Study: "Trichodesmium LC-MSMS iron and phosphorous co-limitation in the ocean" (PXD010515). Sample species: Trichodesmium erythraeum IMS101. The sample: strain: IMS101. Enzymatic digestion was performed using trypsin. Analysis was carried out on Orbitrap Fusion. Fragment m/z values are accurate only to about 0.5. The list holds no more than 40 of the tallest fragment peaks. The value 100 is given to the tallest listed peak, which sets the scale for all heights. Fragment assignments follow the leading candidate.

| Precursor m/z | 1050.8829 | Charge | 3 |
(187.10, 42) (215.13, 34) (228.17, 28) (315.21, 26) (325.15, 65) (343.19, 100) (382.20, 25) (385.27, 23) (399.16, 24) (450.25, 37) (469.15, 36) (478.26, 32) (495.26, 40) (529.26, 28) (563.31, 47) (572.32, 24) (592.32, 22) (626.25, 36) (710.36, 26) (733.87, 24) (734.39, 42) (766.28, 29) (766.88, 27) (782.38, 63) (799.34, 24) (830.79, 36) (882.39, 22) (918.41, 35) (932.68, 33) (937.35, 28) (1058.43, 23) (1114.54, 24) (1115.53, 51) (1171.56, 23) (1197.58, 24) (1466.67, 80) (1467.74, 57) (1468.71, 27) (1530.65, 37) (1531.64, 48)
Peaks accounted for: 710.36 = y6, 918.41 = y8 +HA, 1114.54 = y10 +PV, 1530.65 = y14, 766.28 = y14^2, 215.13 = b2 +DV, 343.19 = b3 +Q, 529.26 = b4 +W, 799.34 = b7 +NGV, 592.32 = b11^2, 325.15 = b3-18, 626.25 = b5-17, 782.38 = b7-17, 882.39 = b8-18, 1058.43 = b20-18^2, 187.10 = a2, 315.21 = a3
Best match: DVQWNGVTIIGPLNLPATM[Oxidation]PVHASELYAK [fairly confident]
PTMs: oxidation on M19 | Molecular formula: C143H224N36O42S | Theoretical neutral mass: 3149.6220 Da | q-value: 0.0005 | Protein's organism: Trichodesmium erythraeum